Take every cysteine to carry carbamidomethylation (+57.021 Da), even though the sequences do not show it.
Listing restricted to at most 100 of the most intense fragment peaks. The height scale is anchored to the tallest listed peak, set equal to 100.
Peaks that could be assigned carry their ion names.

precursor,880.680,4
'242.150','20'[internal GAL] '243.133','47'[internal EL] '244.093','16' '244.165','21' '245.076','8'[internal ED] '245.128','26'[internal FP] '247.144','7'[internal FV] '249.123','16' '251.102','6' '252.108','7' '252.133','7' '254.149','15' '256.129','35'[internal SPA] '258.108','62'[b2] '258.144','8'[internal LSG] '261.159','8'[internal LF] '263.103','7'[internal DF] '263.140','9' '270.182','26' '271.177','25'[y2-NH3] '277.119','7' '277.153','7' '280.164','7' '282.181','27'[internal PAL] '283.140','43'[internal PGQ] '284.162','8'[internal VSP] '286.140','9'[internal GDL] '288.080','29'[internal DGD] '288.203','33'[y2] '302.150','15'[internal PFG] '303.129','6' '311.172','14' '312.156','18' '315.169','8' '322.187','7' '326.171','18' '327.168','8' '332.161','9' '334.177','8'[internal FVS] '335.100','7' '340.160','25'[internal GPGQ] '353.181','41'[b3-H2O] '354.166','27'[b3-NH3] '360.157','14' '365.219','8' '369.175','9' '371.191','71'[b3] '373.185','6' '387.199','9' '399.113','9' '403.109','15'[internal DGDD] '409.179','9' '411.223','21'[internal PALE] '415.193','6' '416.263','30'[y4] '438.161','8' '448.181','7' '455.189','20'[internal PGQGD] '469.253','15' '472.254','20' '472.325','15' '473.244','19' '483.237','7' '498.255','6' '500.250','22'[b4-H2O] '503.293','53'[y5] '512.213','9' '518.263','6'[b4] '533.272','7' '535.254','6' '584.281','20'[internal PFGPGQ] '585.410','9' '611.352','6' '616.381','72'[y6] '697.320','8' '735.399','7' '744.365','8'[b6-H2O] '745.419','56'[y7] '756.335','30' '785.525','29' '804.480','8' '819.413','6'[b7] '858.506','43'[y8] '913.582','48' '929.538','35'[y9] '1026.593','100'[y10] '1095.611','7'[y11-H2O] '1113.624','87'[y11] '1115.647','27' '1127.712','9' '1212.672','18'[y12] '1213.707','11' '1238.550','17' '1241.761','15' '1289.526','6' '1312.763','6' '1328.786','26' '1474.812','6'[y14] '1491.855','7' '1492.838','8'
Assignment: QELFPFGPGQGDLELEDGDDFVSPALELSGALR isolated at M+1
P(correct): 90%
PTMs: none; Chemical formula: C157H236N38O54; Theoretical neutral mass: 3517.6889 Da; Source protein: Nidogen-1 (NID1, P14543); Position in protein: 32-64; Species: Homo sapiens; Observed mass: 3518.691 Da (M+1 peak); Order not shown by the fragments: Q1-E2, P5-G7, P8-D19, D20-F21, G30-A31, L32-R33

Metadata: The sample comes from Homo sapiens. Experimental condition: material: urinary exosomes. Cleavage enzyme: trypsin. Peptide fragmentation: HCD.